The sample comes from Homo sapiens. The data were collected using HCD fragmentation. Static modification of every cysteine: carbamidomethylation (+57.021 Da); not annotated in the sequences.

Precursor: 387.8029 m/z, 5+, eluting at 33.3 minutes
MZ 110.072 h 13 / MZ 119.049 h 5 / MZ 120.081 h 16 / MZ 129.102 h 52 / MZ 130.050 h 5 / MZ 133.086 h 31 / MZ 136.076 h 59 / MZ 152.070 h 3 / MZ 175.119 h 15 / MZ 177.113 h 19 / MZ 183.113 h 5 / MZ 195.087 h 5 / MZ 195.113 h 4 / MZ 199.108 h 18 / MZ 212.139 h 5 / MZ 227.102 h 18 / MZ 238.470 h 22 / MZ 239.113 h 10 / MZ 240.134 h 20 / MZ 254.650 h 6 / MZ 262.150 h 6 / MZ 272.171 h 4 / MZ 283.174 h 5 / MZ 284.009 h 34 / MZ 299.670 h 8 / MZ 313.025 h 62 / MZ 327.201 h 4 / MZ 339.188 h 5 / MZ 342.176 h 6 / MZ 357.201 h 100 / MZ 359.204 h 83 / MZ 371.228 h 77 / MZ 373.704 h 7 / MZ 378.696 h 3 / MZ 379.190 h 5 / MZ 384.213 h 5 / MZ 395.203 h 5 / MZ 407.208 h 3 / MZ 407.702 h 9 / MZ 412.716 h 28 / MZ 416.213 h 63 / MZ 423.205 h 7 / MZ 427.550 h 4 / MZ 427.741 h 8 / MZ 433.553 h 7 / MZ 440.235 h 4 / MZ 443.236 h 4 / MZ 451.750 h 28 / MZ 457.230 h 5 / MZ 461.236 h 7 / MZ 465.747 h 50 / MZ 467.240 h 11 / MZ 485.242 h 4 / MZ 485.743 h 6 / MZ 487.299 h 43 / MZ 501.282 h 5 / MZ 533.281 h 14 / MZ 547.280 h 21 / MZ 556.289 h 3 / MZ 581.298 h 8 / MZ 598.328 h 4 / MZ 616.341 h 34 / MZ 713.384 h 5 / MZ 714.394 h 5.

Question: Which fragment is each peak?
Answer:
175.119,y1
262.150,y2
359.204,y3
487.299,y4
616.341,y5
357.201,y6(2+)
238.470,y6(3+)
581.298,y10(2+)
433.553,y11(3+)
467.240,y12(3+)
423.205,b3
416.213,b7(2+)
465.747,b8(2+)
547.280,b9(2+)
342.176,y3-17
598.328,y5-18
299.670,y5-18(2+)
412.716,y7-18(2+)
212.139,b2-64
378.696,b6-18(2+)
379.190,b6-17(2+)
407.208,b7-18(2+)
407.702,b7-17(2+)
457.230,b8-17(2+)
195.087,internal HG
199.108,internal EP-28
227.102,internal EP
239.113,internal TH
395.203,internal THGV
110.072,immonium H
120.081,immonium F
136.076,immonium Y

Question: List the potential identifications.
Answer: KM[Oxidation]FITHGVYEPEKPSR
How sure: confident
Not ruled out: -

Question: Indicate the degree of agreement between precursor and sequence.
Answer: The expected m/z is 387.8017, making the error +3.1 ppm.

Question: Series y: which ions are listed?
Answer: y1, y2, y3, y4, y5, y6, y10, y11 and y12.

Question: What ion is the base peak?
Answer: The ion at m/z 357.201 is y6(2+), corresponding to the last 6 residues (PEKPSR), charge 2+.